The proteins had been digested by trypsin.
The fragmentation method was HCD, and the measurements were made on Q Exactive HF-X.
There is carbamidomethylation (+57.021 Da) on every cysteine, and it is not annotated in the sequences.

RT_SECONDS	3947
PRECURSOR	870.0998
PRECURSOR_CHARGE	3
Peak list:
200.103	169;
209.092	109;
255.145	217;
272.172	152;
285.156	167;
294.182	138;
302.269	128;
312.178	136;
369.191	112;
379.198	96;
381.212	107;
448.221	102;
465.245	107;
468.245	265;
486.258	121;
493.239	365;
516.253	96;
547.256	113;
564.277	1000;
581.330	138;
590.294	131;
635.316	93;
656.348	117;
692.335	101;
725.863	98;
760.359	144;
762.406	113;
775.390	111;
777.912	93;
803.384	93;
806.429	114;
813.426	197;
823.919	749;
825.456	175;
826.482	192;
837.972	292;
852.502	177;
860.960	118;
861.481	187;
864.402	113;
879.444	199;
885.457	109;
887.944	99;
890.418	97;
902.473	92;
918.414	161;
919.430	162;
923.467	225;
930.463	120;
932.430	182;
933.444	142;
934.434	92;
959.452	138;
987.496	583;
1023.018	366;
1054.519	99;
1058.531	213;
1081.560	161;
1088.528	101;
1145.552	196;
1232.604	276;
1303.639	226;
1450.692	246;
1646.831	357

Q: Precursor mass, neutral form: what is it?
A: Computed: 2607.278 Da. Method: (m/z − 1.00728) × 3.

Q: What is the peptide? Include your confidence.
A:
1. (pyro)-QPIGNAAGAAQPVFASGGEFVSKEHR	0.99

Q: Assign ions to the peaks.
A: y2 312.178, y5 656.348, y11 1232.604, y12 1303.639, y13 1450.692, y13²⁺ 725.863, y14²⁺ 775.390, y15 1646.831, y15²⁺ 823.919, y16²⁺ 887.944, y17²⁺ 923.467, y19²⁺ 987.496, y20²⁺ 1023.018, y21²⁺ 1058.531, b2 209.092, b4 379.198, b5 493.239, b6 564.277, b7 635.316, b8 692.335, y7-NH3 885.457, y16-NH3²⁺ 879.444, b6-NH3 547.256, a3 294.182, a5 465.245, internal AQ 200.103, internal IGN 285.156

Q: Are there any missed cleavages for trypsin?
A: missed=1; after K23.

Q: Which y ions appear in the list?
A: y2, y5, y11, y12, y13, y14, y15, y16, y17, y19, y20 and y21.

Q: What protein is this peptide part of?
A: phosphatidate cytidylyltransferase (Esi_0016_0173, D7FLN3), residues 58 to 83.